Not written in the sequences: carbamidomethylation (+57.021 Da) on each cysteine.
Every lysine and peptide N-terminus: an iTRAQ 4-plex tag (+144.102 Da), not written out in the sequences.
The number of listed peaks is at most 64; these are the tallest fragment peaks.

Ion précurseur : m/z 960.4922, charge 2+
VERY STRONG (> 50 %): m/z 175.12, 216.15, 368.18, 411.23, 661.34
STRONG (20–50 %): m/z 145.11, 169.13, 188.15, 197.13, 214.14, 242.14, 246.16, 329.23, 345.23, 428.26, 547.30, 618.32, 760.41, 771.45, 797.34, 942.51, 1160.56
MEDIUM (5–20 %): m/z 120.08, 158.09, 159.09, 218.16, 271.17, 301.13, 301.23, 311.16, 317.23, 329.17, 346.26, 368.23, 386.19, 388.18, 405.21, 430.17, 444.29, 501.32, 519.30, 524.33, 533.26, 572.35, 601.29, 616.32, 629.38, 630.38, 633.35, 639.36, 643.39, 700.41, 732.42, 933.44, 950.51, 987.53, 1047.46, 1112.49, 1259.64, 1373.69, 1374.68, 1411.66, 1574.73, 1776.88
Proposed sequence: AIW[Dioxidation]NVINWENVTER - fairly confident
PTMs: dioxidation on W3 | Monoisotopic mass: 1918.9659 Da | Error: +2.0 ppm | Bond coverage: 9 of 13 | Protein match: Superoxide dismutase [Mn], mitochondrial (Sod2, P09671) | Residues: 203-216 | Protein's organism: Mus musculus
Peak annotations:
y1 175.12
y3 405.21
y5 618.32
y7 933.44
y9 1160.56
y10 1259.64
y11 1373.69
b1 216.15
b2 329.23
b3 547.30
b4 661.34
b5 760.41
b7 987.53
y1-NH3 158.09
y3-NH3 388.18
y5-NH3 601.29
y12-NH3 1574.73
a1 188.15
a2 301.23
a3 519.30
a4 633.35
a5 732.42
NW internal 301.13
NWE internal 430.17
immonium W 159.09
whole tag 145.11
y11 iso1 1374.68

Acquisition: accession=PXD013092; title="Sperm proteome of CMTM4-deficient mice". Species: Mus musculus. Conditions of this sample: material: sperm; itraq mix: Cmtm4 knockout and wild type. Cleaved with trypsin. Source instrument: Q Exactive.